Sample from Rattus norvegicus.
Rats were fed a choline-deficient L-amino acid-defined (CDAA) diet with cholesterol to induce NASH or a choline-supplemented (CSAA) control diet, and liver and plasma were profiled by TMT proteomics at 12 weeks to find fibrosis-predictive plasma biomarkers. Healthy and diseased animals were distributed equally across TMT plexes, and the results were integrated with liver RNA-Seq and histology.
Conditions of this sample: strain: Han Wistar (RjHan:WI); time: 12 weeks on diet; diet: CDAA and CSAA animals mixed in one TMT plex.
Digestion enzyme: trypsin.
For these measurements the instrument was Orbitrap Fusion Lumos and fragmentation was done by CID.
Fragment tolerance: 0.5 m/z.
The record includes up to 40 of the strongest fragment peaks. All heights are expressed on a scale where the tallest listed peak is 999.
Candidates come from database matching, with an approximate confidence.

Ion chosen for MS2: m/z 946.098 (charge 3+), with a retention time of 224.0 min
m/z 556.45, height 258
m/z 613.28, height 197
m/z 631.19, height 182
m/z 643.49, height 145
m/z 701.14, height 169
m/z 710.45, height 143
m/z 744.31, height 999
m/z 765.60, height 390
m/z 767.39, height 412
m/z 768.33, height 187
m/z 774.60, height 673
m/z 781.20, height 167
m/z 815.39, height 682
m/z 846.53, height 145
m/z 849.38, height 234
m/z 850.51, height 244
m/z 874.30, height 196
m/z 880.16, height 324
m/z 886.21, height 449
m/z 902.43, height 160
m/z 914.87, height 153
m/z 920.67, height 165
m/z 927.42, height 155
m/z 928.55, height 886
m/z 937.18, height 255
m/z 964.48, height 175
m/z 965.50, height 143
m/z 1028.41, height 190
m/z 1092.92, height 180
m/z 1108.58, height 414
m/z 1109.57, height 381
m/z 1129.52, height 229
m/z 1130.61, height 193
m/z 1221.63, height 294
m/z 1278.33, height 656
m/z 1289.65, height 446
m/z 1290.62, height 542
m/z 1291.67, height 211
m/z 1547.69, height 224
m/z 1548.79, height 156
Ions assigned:
y7	849.38
y8	964.48
y11	1289.65
b5	767.39
b6	927.42
b7	1028.41
b8	1129.52
b12	1547.69
b12 2+	774.60
b14 2+	880.16
b15 2+	937.18
b18 2+	1092.92
b12-H2O 2+	765.60
b5 isotope	768.33
b8 isotope	1130.61
b12 isotope	1548.79
Rank 1: [TMT6plex]-SYSSIC[Carbamidomethyl]TTSSDEPDLDPVQELTY
How sure: highly likely, 90%
Also possible: none found
Elemental formula: C118[13C]4H187N26[15N]O48S
Protein: WD repeat domain 11 (Wdr11, A0A8I6ACB1)
Position in protein: 319-341
Protein's organism: Rattus norvegicus
Neutral mass: 2835.272 Da